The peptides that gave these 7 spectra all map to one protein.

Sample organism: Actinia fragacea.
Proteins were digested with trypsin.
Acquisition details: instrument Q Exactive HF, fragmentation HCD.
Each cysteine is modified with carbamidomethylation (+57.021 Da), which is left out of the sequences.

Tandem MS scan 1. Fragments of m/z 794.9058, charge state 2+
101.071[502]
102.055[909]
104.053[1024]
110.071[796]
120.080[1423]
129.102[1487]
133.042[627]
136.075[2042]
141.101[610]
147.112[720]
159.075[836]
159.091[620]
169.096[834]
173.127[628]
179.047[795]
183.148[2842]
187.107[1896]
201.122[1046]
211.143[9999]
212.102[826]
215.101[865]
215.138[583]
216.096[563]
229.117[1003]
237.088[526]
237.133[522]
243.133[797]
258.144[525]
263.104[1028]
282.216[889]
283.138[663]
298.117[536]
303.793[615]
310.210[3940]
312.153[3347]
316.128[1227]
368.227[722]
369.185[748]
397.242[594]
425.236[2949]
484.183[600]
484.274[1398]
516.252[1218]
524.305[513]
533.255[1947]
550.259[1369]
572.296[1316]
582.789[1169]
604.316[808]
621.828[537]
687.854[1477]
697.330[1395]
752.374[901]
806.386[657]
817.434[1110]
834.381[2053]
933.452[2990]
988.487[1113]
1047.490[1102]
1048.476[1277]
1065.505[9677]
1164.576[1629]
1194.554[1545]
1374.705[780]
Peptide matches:
1) DVPLVPTDHVFHVN, 99%
Peak identities:
110.071 H immonium
120.080 F immonium
187.107 a2
215.101 b2
310.210 VPL internal
312.153 b3
369.185 y3
397.242 a4
425.236 b4
516.252 y4
524.305 b5
533.255 y9^2
550.259 PTDHV internal
582.789 y10^2
687.854 y12^2
752.374 y6
1047.490 y9-18
1048.476 y9-17
1065.505 y9
1164.576 y10
1374.705 y12

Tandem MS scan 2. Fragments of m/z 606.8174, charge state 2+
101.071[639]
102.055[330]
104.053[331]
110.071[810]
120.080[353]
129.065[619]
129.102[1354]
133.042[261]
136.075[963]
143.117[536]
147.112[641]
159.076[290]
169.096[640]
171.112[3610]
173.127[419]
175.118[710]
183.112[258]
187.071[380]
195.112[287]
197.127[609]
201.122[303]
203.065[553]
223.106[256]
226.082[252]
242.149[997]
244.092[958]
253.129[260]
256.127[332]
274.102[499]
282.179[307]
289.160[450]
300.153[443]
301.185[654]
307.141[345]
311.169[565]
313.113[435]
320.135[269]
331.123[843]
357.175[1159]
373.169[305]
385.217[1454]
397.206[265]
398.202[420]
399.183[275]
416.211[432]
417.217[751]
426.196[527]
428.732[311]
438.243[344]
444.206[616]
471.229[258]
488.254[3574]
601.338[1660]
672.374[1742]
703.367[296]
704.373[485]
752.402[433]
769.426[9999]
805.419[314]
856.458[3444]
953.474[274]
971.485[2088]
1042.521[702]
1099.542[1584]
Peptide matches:
1) LGADSPAIAQNR, 99%
Peak identities:
101.071 Q immonium
129.065 GA internal
143.117 a2
159.076 AD-28 internal
169.096 PA internal
171.112 b2
175.118 y1
187.071 AD internal
203.065 DS internal
242.149 b3
244.092 GAD internal
256.127 SPA internal
274.102 ADS internal
282.179 PAI internal
289.160 y2
331.123 GADS internal
357.175 b4
385.217 y7^2
416.211 a5
417.217 y3
426.196 b5-18
428.732 y8^2
444.206 b5
471.229 y4-17
488.254 y4
601.338 y5
672.374 y6
752.402 y7-17
769.426 y7
856.458 y8
953.474 y9-18
971.485 y9
1042.521 y10
1099.542 y11

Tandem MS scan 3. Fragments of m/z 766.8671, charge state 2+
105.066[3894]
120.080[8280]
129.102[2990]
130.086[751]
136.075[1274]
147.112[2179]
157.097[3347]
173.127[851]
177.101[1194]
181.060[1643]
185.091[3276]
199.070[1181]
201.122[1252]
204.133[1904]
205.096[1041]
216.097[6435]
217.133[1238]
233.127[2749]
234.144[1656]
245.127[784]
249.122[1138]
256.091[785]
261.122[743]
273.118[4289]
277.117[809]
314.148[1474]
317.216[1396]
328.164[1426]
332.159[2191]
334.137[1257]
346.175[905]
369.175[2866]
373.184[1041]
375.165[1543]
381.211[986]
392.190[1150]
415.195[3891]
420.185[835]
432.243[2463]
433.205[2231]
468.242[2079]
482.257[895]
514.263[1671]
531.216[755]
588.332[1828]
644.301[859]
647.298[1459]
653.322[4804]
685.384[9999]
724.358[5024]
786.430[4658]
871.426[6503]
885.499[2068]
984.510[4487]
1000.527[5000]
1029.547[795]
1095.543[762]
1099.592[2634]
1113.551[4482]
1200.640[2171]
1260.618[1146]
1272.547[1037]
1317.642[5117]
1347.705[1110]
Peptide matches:
1) SQGFELFAGQSFSK, 99%
Peak identities:
120.080 F immonium
129.102 y1-18
130.086 y1-17
147.112 y1
177.101 GF-28 internal
199.070 b2-17
205.096 GF internal
216.097 b2
234.144 y2
249.122 FE-28 internal
256.091 b3-17
273.118 b3
277.117 FE internal
334.137 GFE internal
381.211 y3
392.190 a4
420.185 b4
468.242 y4
531.216 b5-18
644.301 b6-18
653.322 y6
724.358 y7
871.426 y8
984.510 y9
1095.543 y10-18
1113.551 y10
1260.618 y11
1317.642 y12

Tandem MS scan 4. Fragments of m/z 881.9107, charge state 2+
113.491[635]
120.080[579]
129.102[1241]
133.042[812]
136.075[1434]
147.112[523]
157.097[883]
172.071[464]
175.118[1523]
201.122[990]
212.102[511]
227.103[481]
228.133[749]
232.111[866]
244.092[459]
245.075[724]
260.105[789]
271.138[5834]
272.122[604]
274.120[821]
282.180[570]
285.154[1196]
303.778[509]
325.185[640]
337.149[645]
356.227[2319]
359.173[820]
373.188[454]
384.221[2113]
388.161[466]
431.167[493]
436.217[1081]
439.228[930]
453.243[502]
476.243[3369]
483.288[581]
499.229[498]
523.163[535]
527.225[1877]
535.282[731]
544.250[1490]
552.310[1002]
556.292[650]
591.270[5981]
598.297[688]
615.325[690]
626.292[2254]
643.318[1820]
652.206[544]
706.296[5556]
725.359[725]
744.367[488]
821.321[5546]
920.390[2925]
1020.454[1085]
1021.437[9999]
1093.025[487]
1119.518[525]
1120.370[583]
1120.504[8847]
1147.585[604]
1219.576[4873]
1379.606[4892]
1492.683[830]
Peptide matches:
1) VGNLCVVTVDN(deam)DTAER, 99%
Peak identities:
129.102 a2
133.042 C(cam) immonium
157.097 b2
172.071 GN internal
175.118 y1
201.122 VT internal
228.133 NL internal
232.111 CV-28 internal
260.105 CV internal
271.138 b3
274.120 LC internal
285.154 GNL internal
356.227 a4
359.173 CVV internal
373.188 LCV internal
384.221 b4
388.161 NLC internal
476.243 y4
527.225 b5-17
544.250 b5
591.270 y5
615.325 a6
626.292 b6-17
643.318 b6
706.296 y6
725.359 b7-17
821.321 y7
920.390 y8
1021.437 y9
1120.504 y10
1219.576 y11
1379.606 y12
1492.683 y13

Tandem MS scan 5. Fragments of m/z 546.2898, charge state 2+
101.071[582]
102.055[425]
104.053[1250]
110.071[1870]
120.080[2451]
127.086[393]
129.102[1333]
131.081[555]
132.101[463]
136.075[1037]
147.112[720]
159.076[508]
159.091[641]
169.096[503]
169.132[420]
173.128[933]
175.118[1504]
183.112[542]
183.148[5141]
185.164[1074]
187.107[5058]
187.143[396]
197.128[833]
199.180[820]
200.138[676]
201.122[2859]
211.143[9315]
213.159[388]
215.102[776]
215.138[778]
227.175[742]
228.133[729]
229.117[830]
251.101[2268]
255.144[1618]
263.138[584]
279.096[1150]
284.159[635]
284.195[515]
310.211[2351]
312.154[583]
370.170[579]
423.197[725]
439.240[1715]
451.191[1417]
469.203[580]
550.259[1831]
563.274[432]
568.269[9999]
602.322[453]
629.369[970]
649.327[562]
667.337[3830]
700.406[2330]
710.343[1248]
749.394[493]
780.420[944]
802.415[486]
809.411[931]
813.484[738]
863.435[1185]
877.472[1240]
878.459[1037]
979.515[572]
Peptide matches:
1) DVPLVPTDHV, 99%
Peak identities:
110.071 H immonium
187.107 a2
215.102 b2
255.144 y2
284.159 a3
310.211 VPL internal
312.154 b3
370.170 y3
439.240 y8^2
451.191 PTDH internal
550.259 y5-18
568.269 y5
649.327 y6-18
667.337 y6
780.420 y7
877.472 y8

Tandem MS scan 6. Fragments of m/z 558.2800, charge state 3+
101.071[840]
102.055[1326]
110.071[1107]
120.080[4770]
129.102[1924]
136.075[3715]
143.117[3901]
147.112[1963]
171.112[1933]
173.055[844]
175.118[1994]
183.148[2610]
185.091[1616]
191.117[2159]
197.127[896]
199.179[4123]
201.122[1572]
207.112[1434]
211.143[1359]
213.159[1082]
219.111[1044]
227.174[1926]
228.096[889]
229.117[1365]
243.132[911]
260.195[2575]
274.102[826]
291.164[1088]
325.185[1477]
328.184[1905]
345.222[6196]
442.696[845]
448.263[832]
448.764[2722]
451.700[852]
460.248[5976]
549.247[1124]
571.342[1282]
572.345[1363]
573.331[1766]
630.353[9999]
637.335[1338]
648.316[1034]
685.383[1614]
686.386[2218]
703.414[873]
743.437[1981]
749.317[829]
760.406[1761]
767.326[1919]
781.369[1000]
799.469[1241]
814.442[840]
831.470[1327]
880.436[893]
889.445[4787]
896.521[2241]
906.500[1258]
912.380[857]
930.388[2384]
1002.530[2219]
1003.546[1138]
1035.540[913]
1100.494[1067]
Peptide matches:
1) DGTLNHEYLGIDGLR, 99%
Peak identities:
102.055 E immonium
110.071 H immonium
136.075 Y immonium
173.055 b2
175.118 y1
274.102 b3
345.222 y3
460.248 y4
573.331 y5
630.353 y6
743.437 y7
749.317 b7-18
767.326 b7
906.500 y8
912.380 b8-18
930.388 b8
1035.540 y9
1100.494 b10

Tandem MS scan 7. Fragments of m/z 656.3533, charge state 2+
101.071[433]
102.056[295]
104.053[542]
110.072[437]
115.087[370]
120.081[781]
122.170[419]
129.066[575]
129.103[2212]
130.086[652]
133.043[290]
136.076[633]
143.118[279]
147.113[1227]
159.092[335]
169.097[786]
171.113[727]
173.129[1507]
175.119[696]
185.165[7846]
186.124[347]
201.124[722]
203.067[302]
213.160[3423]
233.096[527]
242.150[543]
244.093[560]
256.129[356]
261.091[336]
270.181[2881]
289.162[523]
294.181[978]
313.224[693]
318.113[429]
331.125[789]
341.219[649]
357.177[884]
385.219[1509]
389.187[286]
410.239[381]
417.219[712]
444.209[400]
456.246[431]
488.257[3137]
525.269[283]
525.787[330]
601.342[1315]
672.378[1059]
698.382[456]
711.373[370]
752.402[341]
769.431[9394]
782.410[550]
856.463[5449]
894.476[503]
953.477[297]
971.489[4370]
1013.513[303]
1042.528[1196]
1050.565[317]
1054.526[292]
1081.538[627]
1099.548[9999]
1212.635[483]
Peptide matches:
1) VLGADSPAIAQNR, 99%
Peak identities:
101.071 Q immonium
129.066 GA internal
143.118 LG-28 internal
169.097 PA internal
171.113 LG internal
175.119 y1
185.165 a2
203.067 DS internal
213.160 b2
242.150 LGA internal
244.093 GAD internal
256.129 SPA internal
270.181 b3
289.162 y2
313.224 a4
331.125 GADS internal
341.219 b4
357.177 LGAD internal
385.219 y7^2
417.219 y3
456.246 b5
488.257 y4
525.269 b6-18
601.342 y5
672.378 y6
711.373 b8
752.402 y7-17
769.431 y7
856.463 y8
953.477 y9-18
971.489 y9
1042.528 y10
1081.538 y11-18
1099.548 y11
1212.635 y12

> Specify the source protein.
Aspartate aminotransferase (LOC116291719, A0A6P8HQA5, Actinia tenebrosa).

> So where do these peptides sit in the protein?
DVPLVPTDHV (10-19), DVPLVPTDHVFHVN (10-23), DGTLNHEYLGIDGLR (68-82), VLGADSPAIAQNR (92-104), LGADSPAIAQNR (93-104), SQGFELFAGQSFSK (246-259), VGNLCVVTVDNDTAER (268-283).

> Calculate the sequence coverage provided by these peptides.
Of 413 residues, they cover 72 (17%).